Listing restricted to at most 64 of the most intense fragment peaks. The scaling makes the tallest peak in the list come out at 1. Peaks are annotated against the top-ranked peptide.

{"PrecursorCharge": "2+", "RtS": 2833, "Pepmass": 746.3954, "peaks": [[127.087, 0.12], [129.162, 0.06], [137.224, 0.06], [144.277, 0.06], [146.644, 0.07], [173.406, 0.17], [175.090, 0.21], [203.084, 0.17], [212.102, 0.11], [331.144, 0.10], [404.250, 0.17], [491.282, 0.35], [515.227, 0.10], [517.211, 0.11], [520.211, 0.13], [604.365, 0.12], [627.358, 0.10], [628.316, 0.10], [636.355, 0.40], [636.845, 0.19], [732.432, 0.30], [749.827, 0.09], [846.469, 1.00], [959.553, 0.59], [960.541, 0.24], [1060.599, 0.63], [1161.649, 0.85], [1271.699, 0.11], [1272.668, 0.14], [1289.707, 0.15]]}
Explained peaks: 404.250 = y4, 491.282 = y5, 604.365 = y6, 732.432 = y7, 846.469 = y8, 959.553 = y9, 1060.599 = y10, 1161.649 = y11, 1289.707 = y12, 203.084 = b2, 331.144 = b3, 1271.699 = y12-H2O, 1272.668 = y12-NH3, 636.355 = y12-H2O++, 636.845 = y12-NH3++, 515.227 = b5-H2O, 628.316 = b6-H2O, 175.090 = a2
Sequence: AMQTTINQLSSGLK
Estimated probability: 99%
PTMs: none
Precursor error: -0.0 ppm
Matched intensity: 81%
Peptide ends: one end was not made by the enzyme
Residues the ladder does not order: A1-M2, S11-K14

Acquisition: The biological material was derived from Ferrimicrobium acidiphilum DSM 19497. Experimental condition: strain: DSM 19497; material: cells. enzyme=trypsin. Acquisition details: instrument Orbitrap Fusion, fragmentation HCD.